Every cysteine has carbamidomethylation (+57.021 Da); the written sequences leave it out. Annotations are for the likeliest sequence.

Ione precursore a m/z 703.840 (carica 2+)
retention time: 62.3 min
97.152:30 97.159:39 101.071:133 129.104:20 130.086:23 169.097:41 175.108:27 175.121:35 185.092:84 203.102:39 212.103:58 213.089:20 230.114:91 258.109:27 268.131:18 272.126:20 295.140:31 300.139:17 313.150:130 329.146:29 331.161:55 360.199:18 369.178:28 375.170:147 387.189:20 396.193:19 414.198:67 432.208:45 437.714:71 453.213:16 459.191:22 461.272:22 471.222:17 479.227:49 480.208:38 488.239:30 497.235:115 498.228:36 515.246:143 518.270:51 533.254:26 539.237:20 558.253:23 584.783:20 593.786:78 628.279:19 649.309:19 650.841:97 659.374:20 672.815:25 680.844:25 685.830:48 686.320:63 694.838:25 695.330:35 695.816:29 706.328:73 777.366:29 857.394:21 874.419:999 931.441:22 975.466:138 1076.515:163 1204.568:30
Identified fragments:
y1 175.121
y3 360.199
y5 518.270
y6 649.309
y7 706.328
y8 777.366
y9 874.419
y9++ 437.714
y10 975.466
y10++ 488.239
y11 1076.515
y12 1204.568
b2 203.102
b3 331.161
b4 432.208
b5 533.254
y9-NH3 857.394
y10-H2O++ 479.227
y12-H2O++ 593.786
b2-H2O 185.092
b3-H2O 313.150
b4-H2O 414.198
b5-H2O 515.246
a2 175.108
parent-H2O++ 694.838
parent-NH3++ 695.330
PA internal 169.097
TQ-H2O internal 212.103
TQ internal 230.114
imm Q 101.071
Peptide matches:
* TTQTTPAGMSAANR - confident
Modified residues: none; Formula: C55H95N19O22S; Theoretical neutral mass: 1405.6620 Da; Explained intensity: 71%; Bonds covered: 10 of 13; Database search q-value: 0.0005; Order taken from the database: S10-A11, A12-N13

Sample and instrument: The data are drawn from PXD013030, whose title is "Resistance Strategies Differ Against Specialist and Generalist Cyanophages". The sample: organism: Synechococcus; treatment: cyanophage infection. Enzyme: trypsin. Instrument: Q Exactive (fragmentation by HCD).